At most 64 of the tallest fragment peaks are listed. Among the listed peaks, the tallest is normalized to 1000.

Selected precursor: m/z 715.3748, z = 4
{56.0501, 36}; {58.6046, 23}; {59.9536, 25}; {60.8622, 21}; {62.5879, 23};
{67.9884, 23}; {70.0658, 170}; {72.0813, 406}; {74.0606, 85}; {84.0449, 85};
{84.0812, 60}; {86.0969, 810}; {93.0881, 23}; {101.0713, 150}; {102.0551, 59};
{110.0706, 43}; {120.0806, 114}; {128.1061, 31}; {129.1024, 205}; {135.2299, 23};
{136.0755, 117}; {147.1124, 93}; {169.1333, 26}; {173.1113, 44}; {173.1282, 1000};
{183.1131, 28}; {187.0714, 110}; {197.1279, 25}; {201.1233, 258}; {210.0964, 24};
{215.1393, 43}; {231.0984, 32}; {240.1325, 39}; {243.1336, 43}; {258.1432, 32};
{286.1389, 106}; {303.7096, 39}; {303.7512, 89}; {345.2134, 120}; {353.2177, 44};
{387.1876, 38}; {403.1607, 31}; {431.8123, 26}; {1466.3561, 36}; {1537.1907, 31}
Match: TVEGVIEQYLATVKPMHNQFVEPTK 60%
Neutral mass: 2857.470 Da
Assignments:
{56.0501, 36} "?"; {58.6046, 23} "?"; {59.9536, 25} "?"; {60.8622, 21} "?"; {62.5879, 23} "?";
{67.9884, 23} "?"; {70.0658, 170} "imm. P"; {72.0813, 406} "imm. V"; {74.0606, 85} "y1++"; {84.0449, 85} "imm. E-H2O";
{84.0812, 60} "imm. K-NH3"; {86.0969, 810} "imm. L/I"; {93.0881, 23} "?"; {101.0713, 150} "imm. Q"; {102.0551, 59} "imm. E";
{110.0706, 43} "imm. H"; {120.0806, 114} "imm. F"; {128.1061, 31} "?"; {129.1024, 205} "y1-H2O"; {135.2299, 23} "?";
{136.0755, 117} "imm. Y"; {147.1124, 93} "y1"; {169.1333, 26} "?"; {173.1113, 44} "y3++"; {173.1282, 1000} "a2";
{183.1131, 28} "b2-H2O"; {187.0714, 110} "internal EG"; {197.1279, 25} "?"; {201.1233, 258} "b2"; {210.0964, 24} "?";
{215.1393, 43} "internal IE-CO"; {231.0984, 32} "?"; {240.1325, 39} "?"; {243.1336, 43} "internal IE"; {258.1432, 32} "?";
{286.1389, 106} "internal VEG"; {303.7096, 39} "?"; {303.7512, 89} "?"; {345.2134, 120} "y3"; {353.2177, 44} "?";
{387.1876, 38} "b4"; {403.1607, 31} "?"; {431.8123, 26} "?"; {1466.3561, 36} "?"; {1537.1907, 31} "?"

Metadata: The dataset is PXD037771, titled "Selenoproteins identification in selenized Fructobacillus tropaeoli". The biological material was derived from Fructobacillus tropaeoli. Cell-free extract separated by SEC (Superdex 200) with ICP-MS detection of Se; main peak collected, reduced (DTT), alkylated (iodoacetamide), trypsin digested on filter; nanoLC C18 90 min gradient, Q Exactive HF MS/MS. Conditions of this sample: strain: CRL 2034; material: cell-free extract; medium: MRSf; time: 24 h growth; extract: size-exclusion chromatography selenium peak fraction, trypsin digest. Protease used: trypsin. MS2 spectra: HCD, acquired on Q Exactive HF.